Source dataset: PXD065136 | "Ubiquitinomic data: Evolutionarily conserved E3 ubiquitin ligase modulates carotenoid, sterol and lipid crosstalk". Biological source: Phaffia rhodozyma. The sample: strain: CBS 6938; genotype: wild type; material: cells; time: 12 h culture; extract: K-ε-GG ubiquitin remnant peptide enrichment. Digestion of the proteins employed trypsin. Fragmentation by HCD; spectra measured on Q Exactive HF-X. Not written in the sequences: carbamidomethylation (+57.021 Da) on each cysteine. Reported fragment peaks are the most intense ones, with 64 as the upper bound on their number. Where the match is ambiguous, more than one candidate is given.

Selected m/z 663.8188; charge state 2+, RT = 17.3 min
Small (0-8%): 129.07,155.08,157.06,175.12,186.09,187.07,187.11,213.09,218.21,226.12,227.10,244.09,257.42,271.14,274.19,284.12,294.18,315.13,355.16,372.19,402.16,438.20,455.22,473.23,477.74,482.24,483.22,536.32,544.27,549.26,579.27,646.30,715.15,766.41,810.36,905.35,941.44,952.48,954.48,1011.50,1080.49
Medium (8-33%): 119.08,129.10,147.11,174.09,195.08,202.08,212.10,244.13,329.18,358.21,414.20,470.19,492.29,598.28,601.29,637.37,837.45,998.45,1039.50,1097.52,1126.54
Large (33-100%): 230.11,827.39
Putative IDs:
1. TQVGNPEGADKPN [almost certain]
PTMs: none
Formula: C54H87N17O22
Matched intensity: 59%
Cleavage: one end was not made by the enzyme
Order not shown by the fragments: T1-Q2, P6-E7, P12-N13
Marked peaks: int GA = 129.07 | int EG = 187.07 | b2-H2O = 212.10 | b2-NH3 = 213.09 | int PE = 227.10 | b2 = 230.11 | int GAD = 244.09 | int DK = 244.13 | int VGN = 271.14 | int PEG = 284.12 | b3 = 329.18 | int PEGA = 355.16 | y3 = 358.21 | int GADK = 372.19 | y8^2 = 414.20 | y4-H2O = 455.22 | int PEGAD = 470.19 | y4 = 473.23 | b5-H2O = 482.24 | b5-NH3 = 483.22 | y5 = 544.27 | b11^2 = 549.26 | int PEGADK = 598.28 | y6 = 601.29 | y8-NH3 = 810.36 | y8 = 827.39 | y9 = 941.44 | y10 = 998.45 | b11-NH3 = 1080.49 | b11 = 1097.52